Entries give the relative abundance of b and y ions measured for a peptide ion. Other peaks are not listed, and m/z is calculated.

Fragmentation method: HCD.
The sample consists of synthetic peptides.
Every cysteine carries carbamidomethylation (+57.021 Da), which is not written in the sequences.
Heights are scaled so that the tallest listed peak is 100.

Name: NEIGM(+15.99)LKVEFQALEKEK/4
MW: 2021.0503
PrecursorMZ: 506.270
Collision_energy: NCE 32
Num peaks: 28
147.113 28 y1
244.093 54 b2
267.150 3 y4²⁺
276.155 11 y2
323.692 17 y5²⁺
357.177 14 b3
359.211 12 y6²⁺
404.250 31 y3
423.240 16 y7²⁺
450.254 7 y11³⁺
487.949 8 y12³⁺
496.774 25 y8²⁺
533.293 60 y4
536.960 4 y13³⁺
555.968 88 y14³⁺
561.295 13 y9²⁺
593.662 22 y15³⁺
610.830 17 y10²⁺
646.377 67 y5
674.877 20 y11²⁺
717.414 100 y6
731.419 20 y12²⁺
804.937 6 y13²⁺
833.448 39 y14²⁺
845.473 11 y7
992.541 10 y8
1121.584 7 y9
1220.652 4 y10

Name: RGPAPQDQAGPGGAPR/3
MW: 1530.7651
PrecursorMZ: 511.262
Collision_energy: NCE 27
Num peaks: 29
240.140 5 b5²⁺
272.172 6 y2
277.656 100 y6²⁺
304.169 8 b6²⁺
306.167 39 y7²⁺
341.685 4 y8²⁺
343.209 3 y3
361.683 17 b7²⁺
382.220 69 b4
400.230 11 y4
405.714 3 y9²⁺
425.712 25 b8²⁺
457.252 30 y5
461.230 56 b9²⁺
479.272 2 b5
489.741 26 b10²⁺
538.268 1 b11²⁺
554.305 79 y6
566.778 2 b12²⁺
575.784 10 y12²⁺
607.331 28 b6
611.326 85 y7
682.363 39 y8
722.358 16 b7
810.422 4 y9
850.417 13 b8
921.454 17 b9
925.449 7 y10
978.475 20 b10

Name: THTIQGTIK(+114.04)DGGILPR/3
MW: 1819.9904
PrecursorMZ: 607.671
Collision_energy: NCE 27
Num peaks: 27
175.119 5 y1
239.114 35 b2
272.172 24 y2
340.162 12 b3
370.190 3 b7²⁺
385.256 23 y3
453.246 8 b4
485.277 38 y8²⁺
498.340 7 y4
541.819 13 y9²⁺
547.801 7 b9²⁺
555.361 14 y5
581.304 12 b5
592.343 3 y10²⁺
605.315 8 b10²⁺
612.383 56 y6
638.326 6 b6
684.883 6 y12²⁺
727.410 100 y7
739.373 20 b7
741.425 5 y13²⁺
791.949 16 y14²⁺
852.457 19 b8
969.548 30 y8
1082.632 3 y9
1183.679 3 y10
1240.701 4 y11

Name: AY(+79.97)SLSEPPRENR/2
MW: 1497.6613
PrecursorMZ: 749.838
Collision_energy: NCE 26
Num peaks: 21
175.119 6 y1
289.162 20 y2
315.074 5 b2
384.709 72 y6²⁺
402.106 5 b3
418.204 6 y3
449.230 16 y7²⁺
492.746 25 y8²⁺
515.190 11 b4
549.289 10 y9²⁺
592.805 20 y10²⁺
602.222 4 b5
671.358 6 y5
714.319 2 y11²⁺
731.265 23 b6
768.411 100 y6
897.454 4 y7
984.486 1 y8
1081.471 5 b9
1210.514 18 b10
1324.557 5 b11

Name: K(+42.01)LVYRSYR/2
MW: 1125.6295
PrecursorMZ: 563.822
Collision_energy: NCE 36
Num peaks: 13
175.119 100 y1
284.197 86 b2
338.182 7 y2
372.693 7 y5²⁺
383.265 38 b3
422.227 8 y6²⁺
425.214 39 y3
478.769 11 y7²⁺
581.315 6 y4
744.379 7 y5
789.462 10 b6
843.447 21 y6
952.525 29 b7

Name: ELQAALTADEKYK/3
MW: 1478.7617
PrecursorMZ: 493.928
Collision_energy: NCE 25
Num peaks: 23
147.113 8 y1
243.134 6 b2
284.160 2 y4²⁺
310.176 4 y2
341.674 2 y5²⁺
371.193 2 b3
377.193 5 y6²⁺
427.716 30 y7²⁺
438.271 3 y3
442.230 1 b4
484.258 39 y8²⁺
513.267 1 b5
519.777 44 y9²⁺
555.295 100 y10²⁺
567.314 6 y4
619.325 31 y11²⁺
626.351 3 b6
675.867 4 y12²⁺
682.341 11 y5
753.378 20 y6
854.425 30 y7
967.509 7 y8
1038.547 4 y9

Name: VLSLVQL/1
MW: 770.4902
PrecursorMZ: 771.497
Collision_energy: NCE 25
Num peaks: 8
213.160 5 b2
260.160 18 y2
359.229 17 y3
413.276 31 b4
472.313 5 y4
512.344 100 b5
559.345 14 y5
640.403 45 b6

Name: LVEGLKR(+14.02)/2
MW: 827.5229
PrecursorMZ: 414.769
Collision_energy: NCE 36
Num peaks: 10
189.135 42 y1
213.160 14 b2
244.171 6 y4²⁺
308.692 6 y5²⁺
317.230 7 y2
358.227 7 y6²⁺
430.314 4 y3
487.335 48 y4
616.378 100 y5
715.446 23 y6

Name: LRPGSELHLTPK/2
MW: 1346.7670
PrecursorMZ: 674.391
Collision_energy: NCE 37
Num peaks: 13
147.113 31 y1
244.166 100 y2
270.192 13 b2
345.213 22 y3
445.746 76 b8²⁺
502.288 17 b9²⁺
552.812 24 b10²⁺
640.341 28 b6
753.425 57 b7
890.484 33 b8
1003.568 18 b9
1078.589 9 y10
1104.616 23 b10

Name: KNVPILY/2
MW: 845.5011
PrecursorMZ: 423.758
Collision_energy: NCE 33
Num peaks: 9
182.081 100 y1
243.145 7 b2
295.165 22 y2
342.214 44 b3
408.249 1 y3
439.266 24 b4
505.302 1 y4
552.350 75 b5
665.434 19 b6

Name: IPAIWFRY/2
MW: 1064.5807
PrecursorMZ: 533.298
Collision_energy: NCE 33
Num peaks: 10
182.081 13 y1
211.144 20 b2
282.181 35 b3
338.182 3 y2
476.756 99 y7²⁺
485.251 21 y3
671.330 93 y4
784.414 79 y5
855.451 100 y6
952.504 61 y7